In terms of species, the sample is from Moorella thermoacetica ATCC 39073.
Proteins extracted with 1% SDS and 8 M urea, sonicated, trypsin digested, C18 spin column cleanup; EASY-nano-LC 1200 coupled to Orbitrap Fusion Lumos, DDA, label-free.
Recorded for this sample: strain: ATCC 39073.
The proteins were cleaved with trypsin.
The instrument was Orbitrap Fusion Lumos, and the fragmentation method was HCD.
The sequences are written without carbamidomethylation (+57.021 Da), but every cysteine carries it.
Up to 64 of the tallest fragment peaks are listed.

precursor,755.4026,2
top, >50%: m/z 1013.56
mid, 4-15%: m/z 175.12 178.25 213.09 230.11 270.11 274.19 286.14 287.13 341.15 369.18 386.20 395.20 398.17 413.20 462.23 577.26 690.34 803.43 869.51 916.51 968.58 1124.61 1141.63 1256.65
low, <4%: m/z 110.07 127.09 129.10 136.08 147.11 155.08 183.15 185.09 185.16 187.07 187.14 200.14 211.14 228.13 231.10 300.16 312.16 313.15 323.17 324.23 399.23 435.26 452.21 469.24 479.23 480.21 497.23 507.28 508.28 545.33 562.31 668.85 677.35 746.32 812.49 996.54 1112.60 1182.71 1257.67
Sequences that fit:
1. VGPDQPLLLDATDR [0.99]
Chemical formula: C65H108N18O23 | Calculated mass: 1508.7835 Da | Bond coverage: 10 of 13 | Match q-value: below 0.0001 | Observed mass: 1508.791 Da
Assignments: 127.09 [int(GP-CO)]; 129.10 [a2]; 155.08 [int(GP)]; 175.12 [y1]; 183.15 [int(PL-CO)]; 185.09 [int(PD-CO)]; 187.07 [int(DA)]; 211.14 [int(PL)]; 213.09 [int(PD)]; 270.11 [int(GPD)]; 300.16 [int(LDA)]; 324.23 [int(PLL)]; 341.15 [int(PDQ)]; 369.18 [b4]; 398.17 [int(GPDQ)]; 462.23 [y4]; 469.24 [a5]; 479.23 [b5-H2O]; 480.21 [b5-NH3]; 497.23 [b5]; 507.28 [y9²⁺]; 562.31 [y10-H2O²⁺]; 577.26 [y5]; 668.85 [y12-NH3²⁺]; 677.35 [y12²⁺]; 690.34 [y6]; 803.43 [y7]; 916.51 [y8]; 996.54 [y9-NH3]; 1013.56 [y9]; 1124.61 [y10-NH3]; 1141.63 [y10]; 1256.65 [y11]